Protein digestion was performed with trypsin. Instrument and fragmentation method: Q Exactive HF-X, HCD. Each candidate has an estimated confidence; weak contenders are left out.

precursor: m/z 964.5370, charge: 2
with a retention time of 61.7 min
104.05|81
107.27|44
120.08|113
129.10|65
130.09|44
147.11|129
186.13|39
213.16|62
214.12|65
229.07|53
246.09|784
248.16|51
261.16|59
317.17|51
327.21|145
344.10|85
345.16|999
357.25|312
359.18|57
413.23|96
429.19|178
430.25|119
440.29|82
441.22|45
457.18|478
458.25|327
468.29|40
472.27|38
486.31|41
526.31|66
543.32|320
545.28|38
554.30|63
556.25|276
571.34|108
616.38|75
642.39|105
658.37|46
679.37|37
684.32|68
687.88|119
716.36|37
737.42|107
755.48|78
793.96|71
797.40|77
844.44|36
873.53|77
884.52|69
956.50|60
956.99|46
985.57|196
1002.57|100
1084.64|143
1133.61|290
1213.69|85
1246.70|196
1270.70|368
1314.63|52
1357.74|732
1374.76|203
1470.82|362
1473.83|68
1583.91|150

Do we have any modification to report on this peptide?
Modifications to report: none.

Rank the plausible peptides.
MNVLLSGEVTELVGEPLK, confident

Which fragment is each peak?
104.05 [imm M] | 129.10 [y1-H2O] | 130.09 [y1-NH3] | 147.11 [y1] | 186.13 [internal NV-CO] | 213.16 [internal VL] | 214.12 [internal NV] | 229.07 [b2-NH3] | 246.09 [b2] | 317.17 [a3] | 327.21 [internal NVL] | 345.16 [b3] | 357.25 [y3] | 430.25 [a4] | 440.29 [internal NVLL] | 441.22 [b4-NH3] | 458.25 [b4] | 468.29 [y4-H2O] | 543.32 [y5] | 554.30 [b5-NH3] | 571.34 [b5] | 642.39 [y6] | 658.37 [b6] | 679.37 [y13 2+] | 755.48 [y7] | 844.44 [b8] | 884.52 [y8] | 985.57 [y9] | 1084.64 [y10] | 1213.69 [y11] | 1270.70 [y12] | 1357.74 [y13] | 1470.82 [y14] | 1583.91 [y15]

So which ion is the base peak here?
m/z 345.16, ion b3, the first 3 residues (MNV), charge 1+.